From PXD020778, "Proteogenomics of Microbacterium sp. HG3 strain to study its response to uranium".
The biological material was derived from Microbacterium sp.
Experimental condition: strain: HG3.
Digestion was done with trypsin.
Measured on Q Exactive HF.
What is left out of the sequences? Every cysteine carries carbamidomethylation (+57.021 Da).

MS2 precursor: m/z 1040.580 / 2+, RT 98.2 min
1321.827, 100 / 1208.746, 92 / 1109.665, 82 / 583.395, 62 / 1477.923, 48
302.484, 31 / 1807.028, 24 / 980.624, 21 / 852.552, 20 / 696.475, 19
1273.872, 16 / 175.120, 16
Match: LCAEEGVIVEQGVLPLVVR (99%)
Mods: only the fixed ones
Monoisotopic mass: 2079.1398 Da
Explained intensity: 91%
Neutral mass: 2079.145 Da
Order not shown by the fragments: L1-C2, A3-E5, G6-V7, G12-V13, P15-V18
Peak labels:
175.12 y1
583.40 y5
696.48 y6
852.55 y8
980.62 y9
1109.67 y10
1208.75 y11
1321.83 y12
1477.92 y14
1807.03 y17